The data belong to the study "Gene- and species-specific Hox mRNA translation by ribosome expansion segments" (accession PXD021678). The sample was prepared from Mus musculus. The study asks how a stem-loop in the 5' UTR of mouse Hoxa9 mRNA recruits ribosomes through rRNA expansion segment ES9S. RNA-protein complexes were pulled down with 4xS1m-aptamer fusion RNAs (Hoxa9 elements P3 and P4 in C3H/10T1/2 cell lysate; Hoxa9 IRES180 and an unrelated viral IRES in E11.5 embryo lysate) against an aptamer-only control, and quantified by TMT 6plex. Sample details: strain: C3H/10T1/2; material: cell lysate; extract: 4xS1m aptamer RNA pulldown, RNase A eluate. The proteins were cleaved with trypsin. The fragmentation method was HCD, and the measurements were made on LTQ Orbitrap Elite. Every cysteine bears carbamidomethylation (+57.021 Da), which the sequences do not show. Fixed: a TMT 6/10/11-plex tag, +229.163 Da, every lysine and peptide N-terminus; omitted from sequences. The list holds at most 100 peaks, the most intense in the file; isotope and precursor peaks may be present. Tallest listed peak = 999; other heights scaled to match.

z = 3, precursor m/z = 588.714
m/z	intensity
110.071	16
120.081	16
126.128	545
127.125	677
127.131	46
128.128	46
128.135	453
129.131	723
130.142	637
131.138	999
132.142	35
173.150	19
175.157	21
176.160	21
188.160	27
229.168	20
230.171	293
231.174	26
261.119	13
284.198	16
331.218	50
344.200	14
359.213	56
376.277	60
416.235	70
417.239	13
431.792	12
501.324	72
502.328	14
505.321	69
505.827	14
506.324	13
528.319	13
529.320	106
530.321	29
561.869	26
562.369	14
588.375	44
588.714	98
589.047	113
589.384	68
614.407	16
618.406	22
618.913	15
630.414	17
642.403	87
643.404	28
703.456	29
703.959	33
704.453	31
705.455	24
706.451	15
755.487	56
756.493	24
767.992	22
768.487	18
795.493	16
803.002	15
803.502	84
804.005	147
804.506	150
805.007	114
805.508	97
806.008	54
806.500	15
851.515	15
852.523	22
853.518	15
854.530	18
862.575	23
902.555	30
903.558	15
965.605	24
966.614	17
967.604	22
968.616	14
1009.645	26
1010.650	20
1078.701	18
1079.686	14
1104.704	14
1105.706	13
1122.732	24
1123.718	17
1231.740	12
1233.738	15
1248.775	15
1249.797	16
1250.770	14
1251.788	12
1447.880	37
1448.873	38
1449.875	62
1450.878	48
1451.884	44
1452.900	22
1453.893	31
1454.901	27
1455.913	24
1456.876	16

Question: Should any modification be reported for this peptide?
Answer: None.

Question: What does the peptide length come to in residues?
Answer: Residues: 9.

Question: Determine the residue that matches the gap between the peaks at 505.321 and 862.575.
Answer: It works out to 357.254, which fits lysine (K) with a TMT 6/10/11-plex tag (residue mass 357.258).

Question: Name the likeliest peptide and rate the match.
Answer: EGIILFKEK
Chance of being right: 99%

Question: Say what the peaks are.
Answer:
y_1: 376.277
y_2: 505.321
y_3: 862.575
y_3²⁺: 431.792
y_4: 1009.645
y_5: 1122.732
y_5²⁺: 561.869
y_6²⁺: 618.406
y_8²⁺: 703.456
b_1: 359.213
b_2: 416.235
b_3: 529.320
b_4: 642.403
b_5: 755.487
b_6: 902.555
b_7²⁺: 630.414
a_1: 331.218
a_3: 501.324
a_4: 614.407
precursor³⁺: 588.714
int GII: 284.198
Imm-F: 120.081
intact tag: 230.171
reporter ion: 126.128
reporter ion: 127.125
reporter ion: 127.131
reporter ion: 128.128
reporter ion: 128.135
reporter ion: 129.131
reporter ion: 130.142
reporter ion: 131.138
reporter ion 13C: 132.142
intact tag 13C: 231.174
b_2 13C: 417.239
a_3 13C: 502.328
y_2 13C: 506.324
b_3 13C: 530.321
y_5²⁺ 13C: 562.369
precursor³⁺ 13C: 589.047
precursor³⁺ 13C2: 589.384
y_6²⁺ 13C: 618.913
b_4 13C: 643.404
y_8²⁺ 13C: 703.959
b_5 13C: 756.493
b_6 13C: 903.558
y_4 13C: 1010.650

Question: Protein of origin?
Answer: Lupus La protein homolog (Ssb, P32067), residues 269 to 277.

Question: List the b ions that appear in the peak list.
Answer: b1, b2, b3, b4, b5, b6 and b7.

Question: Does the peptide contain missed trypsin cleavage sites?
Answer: Count: 1. Location: after K7.

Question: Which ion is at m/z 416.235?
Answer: mz=416.235; ion=b_2; description=the first 2 residues (EG), charge 1+